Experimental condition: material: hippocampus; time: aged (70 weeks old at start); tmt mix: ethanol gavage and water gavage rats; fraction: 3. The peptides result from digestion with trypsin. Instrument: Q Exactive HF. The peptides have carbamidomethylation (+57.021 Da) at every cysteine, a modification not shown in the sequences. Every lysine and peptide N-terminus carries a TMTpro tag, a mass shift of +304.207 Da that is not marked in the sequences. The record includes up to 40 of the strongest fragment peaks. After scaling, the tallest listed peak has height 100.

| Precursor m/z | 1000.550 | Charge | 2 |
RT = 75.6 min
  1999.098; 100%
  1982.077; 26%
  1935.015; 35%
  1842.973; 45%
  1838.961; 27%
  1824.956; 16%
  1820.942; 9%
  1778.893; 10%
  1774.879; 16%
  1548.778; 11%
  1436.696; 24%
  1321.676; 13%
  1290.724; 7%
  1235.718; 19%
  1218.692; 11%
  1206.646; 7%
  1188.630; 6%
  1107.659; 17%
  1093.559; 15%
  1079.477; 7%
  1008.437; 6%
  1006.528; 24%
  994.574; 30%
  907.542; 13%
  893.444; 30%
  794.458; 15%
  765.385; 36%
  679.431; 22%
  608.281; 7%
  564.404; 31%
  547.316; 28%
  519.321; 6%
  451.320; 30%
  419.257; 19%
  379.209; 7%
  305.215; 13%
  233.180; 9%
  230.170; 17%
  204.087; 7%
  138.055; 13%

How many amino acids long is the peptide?
11 residues.

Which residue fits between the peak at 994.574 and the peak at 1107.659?
Gap 113.085: leucine or isoleucine (L/I), residue mass 113.084.

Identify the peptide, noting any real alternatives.
1) NQW(diox)QLSLDDLK - fairly high

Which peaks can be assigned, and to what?
451.320: y1, 564.404: y2, 679.431: y3, 794.458: y4, 907.542: y5, 994.574: y6, 1107.659: y7, 1235.718: y8, 419.257: b1, 547.316: b2, 765.385: b3, 893.444: b4, 1006.528: b5, 1093.559: b6, 1206.646: b7, 1321.676: b8, 1436.696: b9, 1218.692: y8-NH3, 1188.630: b7-H2O, 519.321: a2, 305.215: intact tag

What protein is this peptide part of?
2',3'-cyclic-nucleotide 3'-phosphodiesterase (Cnp, P13233), residues 164 to 174.

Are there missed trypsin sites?
There are none.

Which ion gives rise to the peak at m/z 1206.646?
The ion b7 accounts for m/z 1206.646: the first 7 residues (NQWQLSL), charge 1+.

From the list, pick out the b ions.
b1, b2, b3, b4, b5, b6, b7, b8 and b9.